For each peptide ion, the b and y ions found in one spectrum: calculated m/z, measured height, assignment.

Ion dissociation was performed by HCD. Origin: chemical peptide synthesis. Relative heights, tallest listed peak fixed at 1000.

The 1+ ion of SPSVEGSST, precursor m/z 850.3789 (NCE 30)
763.347 : 120 (y8)
644.289 : 170 (b7)
579.262 : 220 (y6)
557.257 : 350 (b6)
500.235 : 1000 (b5)
480.194 : 330 (y5)
371.193 : 490 (b4)
272.124 : 600 (b3)
185.092 : 370 (b2)

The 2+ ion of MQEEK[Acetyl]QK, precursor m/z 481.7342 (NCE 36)
831.421 : 200 (y6)
703.362 : 1000 (y5)
574.320 : 290 (y4)
445.277 : 330 (y3)
275.171 : 300 (y2)
260.106 : 270 (b2)
147.113 : 950 (y1)

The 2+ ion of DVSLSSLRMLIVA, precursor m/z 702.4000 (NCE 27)
1215.677 : 1000 (b11)
1189.697 : 170 (y11)
1102.593 : 750 (b10)
902.549 : 150 (y8)
858.468 : 120 (b8)
815.517 : 70 (y7)
657.876 : 50 (b12(2+))
608.342 : 250 (b11(2+))
551.800 : 420 (b10(2+))
502.251 : 50 (b5)
495.258 : 220 (b9(2+))
429.738 : 230 (b8(2+))
415.219 : 60 (b4)
302.207 : 130 (y3)
302.135 : 200 (b3)
215.103 : 260 (b2)
189.123 : 900 (y2)

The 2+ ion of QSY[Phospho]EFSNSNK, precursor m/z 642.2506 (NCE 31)
1155.435 : 170 (y9)
1137.388 : 40 (b9)
1068.403 : 260 (y8)
825.374 : 330 (y7)
735.239 : 20 (b5)
696.331 : 780 (y6)
588.170 : 20 (b4)
578.221 : 60 (y9(2+))
549.263 : 1000 (y5)
462.231 : 330 (y4)
459.128 : 20 (b3)
348.188 : 350 (y3)
261.156 : 290 (y2)
216.098 : 100 (b2)
147.113 : 230 (y1)

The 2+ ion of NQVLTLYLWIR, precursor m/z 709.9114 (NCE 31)
1176.714 : 460 (y9)
1077.646 : 700 (y8)
964.561 : 600 (y7)
863.514 : 230 (y6)
750.430 : 300 (y5)
587.366 : 120 (y4)
474.282 : 140 (y3)
455.261 : 20 (b4)
342.177 : 590 (b3)
288.203 : 70 (y2)
243.109 : 1000 (b2)
175.119 : 130 (y1)

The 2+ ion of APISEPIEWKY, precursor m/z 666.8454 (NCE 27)
1261.646 : 30 (y10)
1164.594 : 450 (y9)
1151.609 : 30 (b10)
1051.510 : 1000 (y8)
1023.515 : 260 (b9)
964.477 : 170 (y7)
837.435 : 290 (b8)
835.435 : 910 (y6)
738.382 : 30 (y5)
708.393 : 80 (b7)
631.327 : 930 (y10(2+))
625.298 : 140 (y4)
595.309 : 20 (b6)
582.800 : 60 (y9(2+))
576.308 : 20 (b10(2+))
526.258 : 80 (y8(2+))
498.256 : 370 (b5)
496.255 : 300 (y3)
418.221 : 10 (y6(2+))
369.213 : 120 (b4)
310.176 : 320 (y2)
282.181 : 260 (b3)
182.081 : 60 (y1)
169.097 : 490 (b2)